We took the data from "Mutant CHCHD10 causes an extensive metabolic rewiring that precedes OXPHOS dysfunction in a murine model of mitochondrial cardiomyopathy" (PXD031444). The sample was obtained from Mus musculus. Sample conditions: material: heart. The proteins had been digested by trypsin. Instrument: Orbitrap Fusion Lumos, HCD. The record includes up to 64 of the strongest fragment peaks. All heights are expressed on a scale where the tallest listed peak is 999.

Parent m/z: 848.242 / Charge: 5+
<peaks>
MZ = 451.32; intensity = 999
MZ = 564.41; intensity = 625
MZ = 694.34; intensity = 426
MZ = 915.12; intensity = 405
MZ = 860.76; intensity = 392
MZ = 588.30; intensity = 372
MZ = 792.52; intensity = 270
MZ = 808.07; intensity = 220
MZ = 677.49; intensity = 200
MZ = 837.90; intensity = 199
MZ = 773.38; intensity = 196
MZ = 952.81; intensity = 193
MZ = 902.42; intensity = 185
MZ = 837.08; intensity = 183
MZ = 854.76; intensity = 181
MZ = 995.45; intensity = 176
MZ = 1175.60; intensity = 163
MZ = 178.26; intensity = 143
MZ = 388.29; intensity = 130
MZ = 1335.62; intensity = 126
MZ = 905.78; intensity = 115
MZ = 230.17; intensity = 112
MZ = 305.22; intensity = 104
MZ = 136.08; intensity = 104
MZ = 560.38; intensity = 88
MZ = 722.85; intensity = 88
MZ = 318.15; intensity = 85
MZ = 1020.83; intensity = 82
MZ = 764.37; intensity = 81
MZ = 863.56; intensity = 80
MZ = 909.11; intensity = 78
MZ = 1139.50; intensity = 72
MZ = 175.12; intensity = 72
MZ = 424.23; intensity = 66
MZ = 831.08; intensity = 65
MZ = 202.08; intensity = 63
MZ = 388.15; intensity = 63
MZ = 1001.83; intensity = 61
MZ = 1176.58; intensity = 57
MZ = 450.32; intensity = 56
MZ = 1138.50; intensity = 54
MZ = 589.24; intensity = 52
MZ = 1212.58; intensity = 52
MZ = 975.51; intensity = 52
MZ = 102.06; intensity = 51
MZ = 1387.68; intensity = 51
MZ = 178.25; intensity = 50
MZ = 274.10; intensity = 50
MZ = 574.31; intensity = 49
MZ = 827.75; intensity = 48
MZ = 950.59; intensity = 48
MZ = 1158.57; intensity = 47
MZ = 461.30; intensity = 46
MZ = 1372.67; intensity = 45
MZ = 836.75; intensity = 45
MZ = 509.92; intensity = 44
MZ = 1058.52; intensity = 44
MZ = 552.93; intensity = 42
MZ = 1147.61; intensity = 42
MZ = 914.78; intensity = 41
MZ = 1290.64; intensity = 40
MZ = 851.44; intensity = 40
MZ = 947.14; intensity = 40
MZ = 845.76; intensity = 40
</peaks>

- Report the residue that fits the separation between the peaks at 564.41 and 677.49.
  For a gap of 113.08, the match is leucine or isoleucine (L/I), with residue mass 113.08.

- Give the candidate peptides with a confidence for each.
  (tmtpro)-QREEQAEPDGTEEADK(tmtpro)SAYLM(ox)GLNSADLLK(tmtpro)
Certainty: 99%

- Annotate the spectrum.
  451.32	y1
564.41	y2
694.34	b9^2+
915.12	b19^3+
860.76	b18^3+
588.30	b7^2+
792.52	y4
808.07	b16^3+
677.49	y3
837.90	b12^2+
773.38	b11^2+
952.81	b20^3+
902.42	b13^2+
837.08	b17^3+
995.45	b15^2+
1175.60	b7
305.22	whole tag
136.08	imm Y
722.85	b10^2+
318.15	internal-LM(ox)G
1020.83	b22^3+
764.37	b11-18^2+
863.56	y5
424.23	b4^2+
202.08	internal-NS
388.15	internal-NSAD
1001.83	b21^3+
102.06	imm E
1387.68	b9
274.10	internal-DGT
950.59	y6
1158.57	b7-17
1058.52	b23^3+
1147.61	a7
1290.64	b18^2+